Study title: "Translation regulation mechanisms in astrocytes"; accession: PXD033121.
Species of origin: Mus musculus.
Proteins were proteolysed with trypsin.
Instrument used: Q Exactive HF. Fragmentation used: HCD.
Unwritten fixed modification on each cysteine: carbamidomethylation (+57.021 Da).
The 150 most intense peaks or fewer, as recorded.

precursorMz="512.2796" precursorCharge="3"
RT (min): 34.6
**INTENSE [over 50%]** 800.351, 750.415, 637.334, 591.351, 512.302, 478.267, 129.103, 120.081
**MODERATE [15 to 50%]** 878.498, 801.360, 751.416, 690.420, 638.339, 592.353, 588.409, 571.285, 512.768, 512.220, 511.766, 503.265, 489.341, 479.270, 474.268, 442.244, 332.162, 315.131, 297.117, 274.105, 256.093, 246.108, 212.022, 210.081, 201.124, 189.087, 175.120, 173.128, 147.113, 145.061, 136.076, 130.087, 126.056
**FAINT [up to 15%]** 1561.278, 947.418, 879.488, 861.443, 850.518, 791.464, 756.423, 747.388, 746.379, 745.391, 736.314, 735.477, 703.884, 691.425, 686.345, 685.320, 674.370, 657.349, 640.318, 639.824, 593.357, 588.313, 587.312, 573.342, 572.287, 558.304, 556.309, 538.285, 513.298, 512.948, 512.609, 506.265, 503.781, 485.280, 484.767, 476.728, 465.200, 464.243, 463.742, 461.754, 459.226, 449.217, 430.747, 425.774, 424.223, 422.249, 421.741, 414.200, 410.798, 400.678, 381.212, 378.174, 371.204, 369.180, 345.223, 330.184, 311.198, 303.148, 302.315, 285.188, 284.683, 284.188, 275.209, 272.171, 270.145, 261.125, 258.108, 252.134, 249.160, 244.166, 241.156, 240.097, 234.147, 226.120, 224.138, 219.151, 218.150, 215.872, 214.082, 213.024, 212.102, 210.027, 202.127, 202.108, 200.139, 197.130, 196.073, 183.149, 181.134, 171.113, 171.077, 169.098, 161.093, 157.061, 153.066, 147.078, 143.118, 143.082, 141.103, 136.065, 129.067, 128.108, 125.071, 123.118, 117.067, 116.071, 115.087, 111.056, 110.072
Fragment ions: 147.113 y1, 275.209 y2, 489.341 y4, 588.409 y5, 735.477 y6, 850.518 y7, 371.204 b3, 442.244 b4, 571.285 b5, 685.320 b6, 800.351 b7, 400.678 b7++, 947.418 b8, 129.103 y1-H2O, 130.087 y1-NH3, 474.268 y8-NH3++, 538.285 y9-H2O++, 424.223 b4-H2O, 686.345 b12-NH3++, 272.171 a2, 297.117 internal AEN-H2O, 315.131 internal AEN, 120.081 immonium F, 572.287 b5 isotope, 801.360 b7 isotope
Best candidate: (ac)-RTAAENDFVTLKK 0.65